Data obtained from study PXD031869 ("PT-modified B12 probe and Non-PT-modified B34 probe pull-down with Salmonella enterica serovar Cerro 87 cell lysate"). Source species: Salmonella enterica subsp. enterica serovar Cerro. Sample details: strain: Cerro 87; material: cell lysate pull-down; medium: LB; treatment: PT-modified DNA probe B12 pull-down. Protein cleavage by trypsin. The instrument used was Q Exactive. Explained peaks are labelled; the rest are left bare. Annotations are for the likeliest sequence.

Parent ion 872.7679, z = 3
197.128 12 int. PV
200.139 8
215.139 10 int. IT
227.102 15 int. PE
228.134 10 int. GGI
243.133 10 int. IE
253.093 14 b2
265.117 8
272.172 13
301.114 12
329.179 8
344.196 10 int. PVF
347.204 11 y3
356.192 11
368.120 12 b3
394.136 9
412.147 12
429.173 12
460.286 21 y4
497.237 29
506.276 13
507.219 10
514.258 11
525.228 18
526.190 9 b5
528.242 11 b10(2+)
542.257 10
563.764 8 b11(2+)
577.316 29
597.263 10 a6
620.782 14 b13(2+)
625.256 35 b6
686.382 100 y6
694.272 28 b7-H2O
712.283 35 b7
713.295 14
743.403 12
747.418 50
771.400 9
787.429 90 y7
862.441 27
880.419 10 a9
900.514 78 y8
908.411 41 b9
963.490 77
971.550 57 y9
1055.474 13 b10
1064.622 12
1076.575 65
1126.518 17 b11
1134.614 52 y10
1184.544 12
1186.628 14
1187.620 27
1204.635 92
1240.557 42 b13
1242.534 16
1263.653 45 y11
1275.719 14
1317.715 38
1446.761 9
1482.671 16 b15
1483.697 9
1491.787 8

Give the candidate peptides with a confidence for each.
DHDTGVSPVFAGGIEYAITPEIATR (prob. 0.99)

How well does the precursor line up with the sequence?
That is an error of -1.9 ppm, since the calculated m/z is 872.7695.

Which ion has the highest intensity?
The peak at m/z 686.382 is y6: the last 6 residues (PEIATR), charge 1+.

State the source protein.
Outer membrane protein A (ompA, P02936, Salmonella typhimurium), residues 139 to 163; it is shared, with other genes numbering 2.